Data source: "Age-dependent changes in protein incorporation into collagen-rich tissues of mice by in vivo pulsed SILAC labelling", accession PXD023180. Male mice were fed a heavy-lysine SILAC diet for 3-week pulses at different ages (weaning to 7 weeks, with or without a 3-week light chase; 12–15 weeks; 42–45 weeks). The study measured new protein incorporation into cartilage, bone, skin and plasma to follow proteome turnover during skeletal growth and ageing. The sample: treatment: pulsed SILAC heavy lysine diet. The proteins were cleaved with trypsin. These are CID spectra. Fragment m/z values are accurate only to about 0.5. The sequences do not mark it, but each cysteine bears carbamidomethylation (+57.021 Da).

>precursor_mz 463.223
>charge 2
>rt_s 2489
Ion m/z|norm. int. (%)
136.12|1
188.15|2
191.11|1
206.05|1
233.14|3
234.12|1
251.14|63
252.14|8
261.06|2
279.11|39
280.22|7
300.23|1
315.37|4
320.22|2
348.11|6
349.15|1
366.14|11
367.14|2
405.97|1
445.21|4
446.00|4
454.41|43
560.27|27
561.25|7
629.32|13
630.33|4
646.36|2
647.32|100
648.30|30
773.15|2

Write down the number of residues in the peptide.
It contains 7 residues.

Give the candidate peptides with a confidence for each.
{"DYSPYFK[+6.0201]": "99%"}

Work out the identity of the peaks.
647.32 is y5 | 251.14 is a2 | 454.41 is p-H2O 2+ | 279.11 is b2 | 648.30 is y5 13C | 560.27 is y4 | 629.32 is y5-H2O | 366.14 is b3 | 561.25 is y4 13C | 348.11 is b3-H2O | 315.37 is y5-H2O 2+ | 367.14 is b3 13C | 261.06 is b2-H2O

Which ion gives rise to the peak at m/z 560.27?
The m/z 560.27 peak is y4, meaning the last 4 residues (PYFK), charge 1+.

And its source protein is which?
Keratin, type I cytoskeletal 14 (Krt14, Q61781), residues 167 to 173; number of other genes with the same peptide: 5.

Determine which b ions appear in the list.
b2 and b3.

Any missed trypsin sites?
No missed cleavages.